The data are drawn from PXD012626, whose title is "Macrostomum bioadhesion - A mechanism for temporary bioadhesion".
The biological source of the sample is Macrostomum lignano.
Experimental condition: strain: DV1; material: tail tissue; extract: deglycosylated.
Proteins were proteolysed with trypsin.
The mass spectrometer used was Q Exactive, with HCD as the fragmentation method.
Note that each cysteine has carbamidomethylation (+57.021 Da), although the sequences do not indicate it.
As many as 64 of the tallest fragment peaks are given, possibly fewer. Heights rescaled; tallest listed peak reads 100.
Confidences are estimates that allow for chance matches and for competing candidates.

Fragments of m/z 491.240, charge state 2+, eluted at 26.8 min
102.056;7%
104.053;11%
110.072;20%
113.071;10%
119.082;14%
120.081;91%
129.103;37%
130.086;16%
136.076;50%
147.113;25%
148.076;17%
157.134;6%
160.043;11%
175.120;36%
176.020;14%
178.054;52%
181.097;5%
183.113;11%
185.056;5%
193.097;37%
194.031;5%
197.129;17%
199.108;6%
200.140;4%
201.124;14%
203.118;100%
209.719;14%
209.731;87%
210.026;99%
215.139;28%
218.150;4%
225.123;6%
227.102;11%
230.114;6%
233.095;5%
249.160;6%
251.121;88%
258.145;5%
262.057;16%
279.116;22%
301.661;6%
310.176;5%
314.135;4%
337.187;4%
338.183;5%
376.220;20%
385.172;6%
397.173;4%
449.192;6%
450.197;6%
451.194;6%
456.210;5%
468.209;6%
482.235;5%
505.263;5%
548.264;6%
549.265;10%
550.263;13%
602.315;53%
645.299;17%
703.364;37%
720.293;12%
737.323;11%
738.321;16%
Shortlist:
1. FMTPESAAK: 99%
Mods: none
Explained intensity: 36%
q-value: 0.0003
Neutral mass: 980.465 Da
Assignments: 147.113 (y1) | 218.150 (y2) | 376.220 (y4) | 505.263 (y5) | 602.315 (y6) | 301.661 (y6^2) | 703.364 (y7) | 279.116 (b2) | 129.103 (y1-H2O) | 130.086 (y1-NH3) | 200.140 (y2-H2O) | 201.124 (y2-NH3) | 251.121 (a2) | 482.235 (prec-H2O^2) | 230.114 (int(SAA)) | 314.135 (int(PES)) | 385.172 (int(PESA)) | 456.210 (int(PESAA)) | 102.056 (E immonium) | 104.053 (M immonium) | 120.081 (F immonium)